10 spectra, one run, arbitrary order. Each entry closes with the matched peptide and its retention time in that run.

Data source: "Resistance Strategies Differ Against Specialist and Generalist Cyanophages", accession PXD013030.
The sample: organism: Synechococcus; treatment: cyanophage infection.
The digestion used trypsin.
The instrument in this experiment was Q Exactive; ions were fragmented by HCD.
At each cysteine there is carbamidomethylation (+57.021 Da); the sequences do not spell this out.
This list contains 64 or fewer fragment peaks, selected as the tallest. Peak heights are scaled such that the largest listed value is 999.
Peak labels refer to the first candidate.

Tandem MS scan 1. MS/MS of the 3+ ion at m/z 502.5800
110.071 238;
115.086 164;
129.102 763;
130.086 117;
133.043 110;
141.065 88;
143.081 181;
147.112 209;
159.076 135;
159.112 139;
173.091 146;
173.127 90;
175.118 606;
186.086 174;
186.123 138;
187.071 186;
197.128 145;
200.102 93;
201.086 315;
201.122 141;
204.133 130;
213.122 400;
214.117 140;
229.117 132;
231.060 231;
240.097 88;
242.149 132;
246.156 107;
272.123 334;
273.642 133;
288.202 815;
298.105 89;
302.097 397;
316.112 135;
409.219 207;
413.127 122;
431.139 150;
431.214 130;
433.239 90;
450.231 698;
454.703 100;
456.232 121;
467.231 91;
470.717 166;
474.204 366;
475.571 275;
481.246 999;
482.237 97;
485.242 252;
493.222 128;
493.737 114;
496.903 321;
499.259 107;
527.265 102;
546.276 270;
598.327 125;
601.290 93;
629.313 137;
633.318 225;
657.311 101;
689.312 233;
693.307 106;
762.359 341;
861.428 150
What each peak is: 481.246 [b5-H2O], 175.118 [y1], 496.903 [prec-NH3^3], 546.276 [y4], 110.071 [imm(H)], 689.312 [y12^2], 409.219 [y3], 186.123 [b2], 629.313 [y5-CH4SO], 273.642 [y4^2], 598.327 [b6], 246.156 [y2], 499.259 [b5], 693.307 [y5], 454.703 [y7^2], 482.237 [b5-NH3]
Rank 1: KGQANVSQM[Oxidation]HYAR (99%)
Eluted at 50.7 min

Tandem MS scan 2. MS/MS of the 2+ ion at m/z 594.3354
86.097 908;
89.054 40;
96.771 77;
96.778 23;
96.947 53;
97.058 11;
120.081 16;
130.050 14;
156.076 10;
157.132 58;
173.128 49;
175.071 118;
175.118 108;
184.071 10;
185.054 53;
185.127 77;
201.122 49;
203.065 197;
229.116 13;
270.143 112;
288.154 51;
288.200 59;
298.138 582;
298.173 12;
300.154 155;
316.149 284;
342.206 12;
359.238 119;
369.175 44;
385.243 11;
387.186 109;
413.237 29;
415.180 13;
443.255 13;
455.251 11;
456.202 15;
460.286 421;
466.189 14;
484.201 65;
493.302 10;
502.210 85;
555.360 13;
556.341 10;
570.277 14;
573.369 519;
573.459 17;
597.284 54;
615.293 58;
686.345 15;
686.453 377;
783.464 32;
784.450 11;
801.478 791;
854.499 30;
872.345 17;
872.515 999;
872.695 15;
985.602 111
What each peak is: 872.515 [y8], 86.097 [imm(L/I)], 801.478 [y7], 298.138 [b3-H2O], 573.369 [y5], 460.286 [y4], 686.453 [y6], 316.149 [b3], 203.065 [b2], 300.154 [internal LAD], 359.238 [y3], 175.071 [a2], 985.602 [y9], 387.186 [b4], 175.118 [y1], 502.210 [b5], 185.127 [internal LA], 484.201 [b5-H2O], 288.200 [y2], 157.132 [internal LA-CO], 615.293 [b6], 597.284 [b6-H2O], 185.054 [b2-H2O], 288.154 [a3], 173.128 [internal SL-CO], 201.122 [internal SL], 369.175 [b4-H2O], 783.464 [y7-H2O], 854.499 [y8-H2O], 413.237 [internal LADL], 555.360 [y5-H2O], 443.255 [y4-NH3], 229.116 [internal DL], 784.450 [y7-NH3], 493.302 [y9^2], 556.341 [y5-NH3]
Rank 1: DSLADLLTALR (99%)
Eluted at 229.8 min

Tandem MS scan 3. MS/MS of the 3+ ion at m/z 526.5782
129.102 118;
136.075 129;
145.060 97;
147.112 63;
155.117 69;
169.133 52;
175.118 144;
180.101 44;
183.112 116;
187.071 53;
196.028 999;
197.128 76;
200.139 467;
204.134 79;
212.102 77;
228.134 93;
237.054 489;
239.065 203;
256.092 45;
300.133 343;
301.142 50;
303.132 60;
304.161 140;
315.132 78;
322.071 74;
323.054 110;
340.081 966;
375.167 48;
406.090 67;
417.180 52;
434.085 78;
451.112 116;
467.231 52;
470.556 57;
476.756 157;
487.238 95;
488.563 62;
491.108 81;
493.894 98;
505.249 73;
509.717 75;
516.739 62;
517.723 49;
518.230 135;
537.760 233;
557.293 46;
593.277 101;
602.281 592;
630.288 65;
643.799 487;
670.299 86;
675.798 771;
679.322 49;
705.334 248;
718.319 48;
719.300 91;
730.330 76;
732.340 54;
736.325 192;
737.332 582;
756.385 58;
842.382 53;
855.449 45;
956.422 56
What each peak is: 675.798 [y11^2], 602.281 [y10^2], 643.799 [y11-CH4SO^2], 200.139 [a2], 537.760 [y9^2], 175.118 [y1], 304.161 [y2], 593.277 [y10-H2O^2], 487.238 [y8^2], 228.134 [b2], 730.330 [y6], 488.563 [y12^3], 732.340 [y12^2], 375.167 [b3]
Rank 1: NLM[Oxidation]ETSRPEAEER (99%)
Eluted at 65.7 min

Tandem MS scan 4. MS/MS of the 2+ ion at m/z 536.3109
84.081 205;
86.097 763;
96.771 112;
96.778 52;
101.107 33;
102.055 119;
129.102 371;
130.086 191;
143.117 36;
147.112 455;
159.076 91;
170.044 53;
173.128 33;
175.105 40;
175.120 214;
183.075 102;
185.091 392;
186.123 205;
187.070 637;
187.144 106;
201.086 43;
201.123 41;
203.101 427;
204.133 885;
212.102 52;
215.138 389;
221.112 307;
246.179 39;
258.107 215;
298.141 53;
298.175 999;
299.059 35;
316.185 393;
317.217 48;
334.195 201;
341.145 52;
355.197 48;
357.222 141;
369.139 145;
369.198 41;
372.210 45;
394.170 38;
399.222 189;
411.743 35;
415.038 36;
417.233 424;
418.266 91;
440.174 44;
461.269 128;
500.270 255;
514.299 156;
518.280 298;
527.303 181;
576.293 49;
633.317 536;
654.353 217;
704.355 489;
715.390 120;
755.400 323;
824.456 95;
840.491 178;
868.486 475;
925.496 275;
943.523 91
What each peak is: 204.133 [y2], 86.097 [imm(L/I)], 868.486 [b8], 147.112 [y1], 129.102 [y1-H2O], 755.400 [b7], 654.353 [b6], 186.123 [y2-H2O], 84.081 [imm(K-NH3)], 130.086 [y1-NH3], 527.303 [prec-H2O^2], 840.491 [a8], 357.222 [b3], 715.390 [y7], 102.055 [imm(E)], 418.266 [y4], 298.141 [internal PAE], 317.217 [y3], 369.198 [b7-H2O^2], 201.123 [b2], 173.128 [a2], 101.107 [imm(K)]
Rank 1: TVRPAETIGK (99%)
Eluted at 62.2 min

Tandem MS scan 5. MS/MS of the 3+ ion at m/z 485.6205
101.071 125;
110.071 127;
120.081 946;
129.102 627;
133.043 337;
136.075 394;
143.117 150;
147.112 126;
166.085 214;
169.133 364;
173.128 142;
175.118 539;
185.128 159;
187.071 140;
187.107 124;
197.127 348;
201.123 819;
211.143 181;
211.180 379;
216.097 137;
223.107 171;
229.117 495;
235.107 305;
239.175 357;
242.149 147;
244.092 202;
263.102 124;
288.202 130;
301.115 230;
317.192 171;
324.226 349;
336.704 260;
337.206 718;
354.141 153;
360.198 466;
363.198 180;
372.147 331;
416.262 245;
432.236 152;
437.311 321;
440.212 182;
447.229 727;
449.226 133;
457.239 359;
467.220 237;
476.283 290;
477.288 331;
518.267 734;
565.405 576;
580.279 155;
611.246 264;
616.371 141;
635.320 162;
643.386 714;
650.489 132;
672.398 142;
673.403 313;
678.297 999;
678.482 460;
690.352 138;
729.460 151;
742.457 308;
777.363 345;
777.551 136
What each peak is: 678.297 [y7], 518.267 [y6], 447.229 [y5], 565.405 [b5], 175.118 [y1], 360.198 [y4], 678.482 [b6], 324.226 [internal LPL], 777.363 [y8], 133.043 [imm(C(cam))], 437.311 [internal LPLL], 216.097 [internal ASG], 777.551 [b7], 650.489 [a6]
Rank 1: KLPLLIVCASGGAR (99%)
Eluted at 160.3 min

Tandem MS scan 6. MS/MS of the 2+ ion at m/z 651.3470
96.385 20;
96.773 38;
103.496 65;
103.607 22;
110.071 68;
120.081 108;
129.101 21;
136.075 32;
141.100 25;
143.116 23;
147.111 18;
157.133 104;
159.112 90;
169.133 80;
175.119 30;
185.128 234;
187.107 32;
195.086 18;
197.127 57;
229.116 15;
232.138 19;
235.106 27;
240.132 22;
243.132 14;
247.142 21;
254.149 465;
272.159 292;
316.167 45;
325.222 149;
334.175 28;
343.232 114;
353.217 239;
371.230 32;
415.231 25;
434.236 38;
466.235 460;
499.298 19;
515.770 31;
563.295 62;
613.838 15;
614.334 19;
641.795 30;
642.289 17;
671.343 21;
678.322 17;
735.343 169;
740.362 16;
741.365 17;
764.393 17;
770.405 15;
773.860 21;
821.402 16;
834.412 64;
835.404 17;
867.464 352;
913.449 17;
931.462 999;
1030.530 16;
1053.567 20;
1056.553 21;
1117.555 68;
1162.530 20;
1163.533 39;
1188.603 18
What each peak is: 931.462 [y9], 254.149 [b3-H2O], 466.235 [y9^2], 867.464 [y9-CH4SO], 272.159 [b3], 353.217 [b4-H2O], 185.128 [b2], 735.343 [y7], 343.232 [a4], 157.133 [a2], 159.112 [internal SV-CO], 169.133 [internal VP-CO], 1117.555 [y11], 834.412 [y8], 563.295 [y5], 197.127 [internal VP], 434.236 [y9-CH4SO^2], 187.107 [internal SV], 371.230 [b4], 515.770 [y10^2], 175.119 [y1], 671.343 [y7-CH4SO], 1053.567 [y11-CH4SO], 499.298 [y5-CH4SO], 232.138 [y2], 1188.603 [y12], 678.322 [y6], 913.449 [y9-H2O], 1030.530 [y10]
Rank 1: IASVPVGDAM[Oxidation]LGR (99%)
Eluted at 126.2 min

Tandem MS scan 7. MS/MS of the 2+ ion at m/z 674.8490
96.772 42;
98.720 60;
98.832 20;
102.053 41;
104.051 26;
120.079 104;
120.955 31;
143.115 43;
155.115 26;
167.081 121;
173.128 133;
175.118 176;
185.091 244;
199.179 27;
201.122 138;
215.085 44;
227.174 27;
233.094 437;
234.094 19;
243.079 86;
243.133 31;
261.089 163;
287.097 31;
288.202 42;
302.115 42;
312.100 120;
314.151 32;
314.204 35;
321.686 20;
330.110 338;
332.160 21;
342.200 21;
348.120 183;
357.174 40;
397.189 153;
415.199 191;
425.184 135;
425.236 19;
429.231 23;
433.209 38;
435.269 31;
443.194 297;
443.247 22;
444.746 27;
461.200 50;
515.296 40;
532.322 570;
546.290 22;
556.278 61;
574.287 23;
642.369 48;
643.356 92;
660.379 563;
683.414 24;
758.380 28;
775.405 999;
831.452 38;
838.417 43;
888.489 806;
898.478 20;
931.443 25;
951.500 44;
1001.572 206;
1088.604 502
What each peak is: 775.405 [y6], 888.489 [y7], 532.322 [y4], 660.379 [y5], 1088.604 [y9], 233.094 [a2], 330.110 [b3-H2O], 443.194 [b4-H2O], 1001.572 [y8], 348.120 [b3], 175.118 [y1], 261.089 [b2], 201.122 [internal SL], 173.128 [internal SL-CO], 120.079 [imm(F)], 643.356 [y5-NH3], 243.079 [b2-H2O], 556.278 [b5-H2O], 461.200 [b4], 288.202 [y2], 102.053 [a1], 515.296 [y4-NH3], 357.174 [internal LDQ], 433.209 [a4], 314.204 [internal SLL], 314.151 [internal MSL-H2O], 435.269 [y3], 758.380 [y6-NH3], 199.179 [internal LL-CO], 444.746 [y7^2], 227.174 [internal LL], 104.051 [imm(M)], 574.287 [b5], 429.231 [internal SLLD], 546.290 [a5], 342.200 [internal LLD], 332.160 [internal MSL]
Rank 1: EMSLLDQPFIR (99%)
Eluted at 199.2 min

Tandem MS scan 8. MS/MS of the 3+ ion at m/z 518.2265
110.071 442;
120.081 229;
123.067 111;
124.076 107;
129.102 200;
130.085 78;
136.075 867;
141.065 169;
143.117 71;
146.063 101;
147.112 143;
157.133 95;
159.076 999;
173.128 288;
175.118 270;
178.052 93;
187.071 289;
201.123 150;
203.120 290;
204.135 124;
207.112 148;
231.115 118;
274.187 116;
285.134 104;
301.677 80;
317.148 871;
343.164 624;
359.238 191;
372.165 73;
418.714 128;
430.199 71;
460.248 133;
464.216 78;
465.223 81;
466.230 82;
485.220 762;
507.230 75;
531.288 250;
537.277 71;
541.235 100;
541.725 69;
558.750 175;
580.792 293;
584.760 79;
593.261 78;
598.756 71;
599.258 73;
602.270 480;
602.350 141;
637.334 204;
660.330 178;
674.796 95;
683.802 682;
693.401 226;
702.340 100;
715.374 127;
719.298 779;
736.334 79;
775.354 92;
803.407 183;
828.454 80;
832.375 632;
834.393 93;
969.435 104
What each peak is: 159.076 [a2], 136.075 [imm(Y)], 485.220 [y9^2], 683.802 [y12^2], 832.375 [y8], 602.270 [y11^2], 110.071 [imm(H)], 187.071 [b2], 175.118 [y1], 531.288 [y5], 120.081 [imm(F)], 359.238 [y3], 660.330 [y6], 558.750 [y10^2], 969.435 [y9], 285.134 [internal FH], 674.796 [y12-H2O^2], 775.354 [y7], 593.261 [y11-H2O^2], 372.165 [internal SFH]
Rank 1: DAYSFHGDEGDLAR (99%)
Eluted at 120.6 min

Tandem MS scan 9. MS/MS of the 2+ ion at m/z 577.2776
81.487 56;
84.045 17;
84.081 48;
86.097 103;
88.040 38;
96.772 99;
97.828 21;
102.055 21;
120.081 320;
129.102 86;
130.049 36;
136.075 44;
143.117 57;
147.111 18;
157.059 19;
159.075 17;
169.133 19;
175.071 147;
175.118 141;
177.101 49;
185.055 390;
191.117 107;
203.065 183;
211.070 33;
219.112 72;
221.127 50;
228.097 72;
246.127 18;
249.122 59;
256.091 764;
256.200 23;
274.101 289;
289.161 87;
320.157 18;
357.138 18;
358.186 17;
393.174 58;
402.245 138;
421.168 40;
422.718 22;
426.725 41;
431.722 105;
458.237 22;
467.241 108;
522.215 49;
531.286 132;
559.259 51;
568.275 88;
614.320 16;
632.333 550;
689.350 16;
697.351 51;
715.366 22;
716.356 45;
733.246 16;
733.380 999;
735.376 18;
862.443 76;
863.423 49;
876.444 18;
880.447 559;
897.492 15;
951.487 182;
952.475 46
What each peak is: 733.380 [y6], 256.091 [b3-H2O], 880.447 [y7], 632.333 [y5], 185.055 [b2-H2O], 120.081 [imm(F)], 274.101 [b3], 203.065 [b2], 951.487 [y8], 175.071 [a2], 175.118 [y1], 402.245 [y3], 531.286 [y4], 467.241 [y8-H2O^2], 191.117 [internal AF-CO], 431.722 [y7-H2O^2], 86.097 [imm(L/I)], 568.275 [prec-H2O^2], 289.161 [y2], 862.443 [y7-H2O], 219.112 [internal AF], 249.122 [internal FT], 393.174 [a4], 221.127 [internal FT-CO], 863.423 [y7-NH3], 522.215 [b5], 716.356 [y6-NH3], 421.168 [b4], 88.040 [a1], 715.366 [y6-H2O], 102.055 [imm(E)], 320.157 [internal AFT], 358.186 [y6-H2O^2], 84.045 [imm(E-H2O)], 159.075 [internal SA], 614.320 [y5-H2O]
Rank 1: DSAFTTELNR (99%)
Eluted at 123.0 min

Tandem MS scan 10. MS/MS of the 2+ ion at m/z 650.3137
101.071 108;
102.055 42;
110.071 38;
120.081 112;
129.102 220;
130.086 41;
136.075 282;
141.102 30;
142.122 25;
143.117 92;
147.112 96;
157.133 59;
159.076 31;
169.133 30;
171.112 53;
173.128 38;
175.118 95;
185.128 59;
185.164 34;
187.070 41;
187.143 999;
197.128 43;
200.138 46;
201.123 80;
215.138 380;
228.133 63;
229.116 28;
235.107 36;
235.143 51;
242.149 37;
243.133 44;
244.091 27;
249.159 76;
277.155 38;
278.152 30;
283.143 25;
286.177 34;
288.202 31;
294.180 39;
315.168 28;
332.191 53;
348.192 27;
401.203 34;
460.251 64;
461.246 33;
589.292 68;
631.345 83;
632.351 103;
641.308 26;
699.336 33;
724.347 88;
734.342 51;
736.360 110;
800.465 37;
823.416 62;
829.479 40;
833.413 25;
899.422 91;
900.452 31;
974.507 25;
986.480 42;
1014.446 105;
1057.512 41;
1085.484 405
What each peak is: 187.143 [a2], 1085.484 [y9], 215.138 [b2], 136.075 [imm(Y)], 129.102 [y1-H2O], 120.081 [imm(F)], 736.360 [y6], 101.071 [imm(Q)], 1014.446 [y8], 147.112 [y1], 899.422 [y7], 589.292 [y5], 460.251 [y4], 185.128 [internal IA], 157.133 [internal IA-CO], 332.191 [y3], 197.128 [b2-H2O], 102.055 [imm(E)], 130.086 [y1-NH3], 187.070 [internal AD], 286.177 [b3], 401.203 [b4], 159.076 [internal AD-CO], 315.168 [y3-NH3], 641.308 [prec-H2O^2]
Rank 1: TIADYFEQGQK (99%)
Eluted at 151.6 min